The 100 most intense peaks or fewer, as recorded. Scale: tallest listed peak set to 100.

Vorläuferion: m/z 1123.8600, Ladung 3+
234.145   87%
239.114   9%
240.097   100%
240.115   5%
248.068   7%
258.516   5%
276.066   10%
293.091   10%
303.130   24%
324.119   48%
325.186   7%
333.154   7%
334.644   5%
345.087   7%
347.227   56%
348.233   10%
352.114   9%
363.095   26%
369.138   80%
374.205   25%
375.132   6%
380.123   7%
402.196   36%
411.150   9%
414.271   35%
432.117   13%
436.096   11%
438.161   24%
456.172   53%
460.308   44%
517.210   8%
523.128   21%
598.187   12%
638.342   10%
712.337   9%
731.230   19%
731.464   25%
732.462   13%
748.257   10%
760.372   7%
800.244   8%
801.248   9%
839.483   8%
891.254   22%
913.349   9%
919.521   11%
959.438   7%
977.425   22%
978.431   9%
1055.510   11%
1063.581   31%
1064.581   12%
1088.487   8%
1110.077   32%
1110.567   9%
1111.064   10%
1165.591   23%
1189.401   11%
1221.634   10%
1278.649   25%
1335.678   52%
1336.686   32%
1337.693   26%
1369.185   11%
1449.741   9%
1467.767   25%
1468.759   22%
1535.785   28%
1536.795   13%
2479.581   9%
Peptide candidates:
1) [+42.0106]-ESESC[+57.0215]DC[+57.0215]LQGFQLTHSLGGGTGSGMGTLLISK (good)
Modified residues: acetylation on the N-terminus, carbamidomethylation on C5 and carbamidomethylation on C7 | Formula: C139H225N39O52S3 | Calculated monoisotopic mass: 3368.5323 Da | Error: +7.7 ppm | Intensity explained: 42% | Bond coverage: 11 of 31 | Observed mass: 3368.558 Da | Residues the ladder does not order: E1-Q9, G10-H15, S16-L17, G20-T21, G22-S23, G24-M25, G26-L28, S31-K32
Marked peaks: y2+ = 234.145 | y3+ = 347.227 | y4+ = 460.308 | y7+ = 731.464 | y9+ = 919.521 | y11+ = 1063.581 | y13+ = 1221.634 | y14+ = 1278.649 | y15+ = 1335.678 | y17+ = 1535.785 | y23++ = 1110.077 | y24-NH3++ = 1165.591 | internal GTGS = 303.130 | internal QGF = 333.154 | internal SC[+57.0215]D-H2O = 345.087 | internal SC[+57.0215]D = 363.095 | y3+ isotope = 348.233 | y7+ isotope = 732.462 | y11+ isotope = 1064.581 | y15+ isotope = 1336.686 | y15+ 2nd isotope = 1337.693 | y17+ isotope = 1536.795

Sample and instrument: The sample originates from Homo sapiens. Recorded for this sample: material: eutopic endometrial stromal cells; method: SILAC spike-in standard, Q Exactive LC-MS/MS. The proteins had been digested by trypsin. Fragmentation: HCD.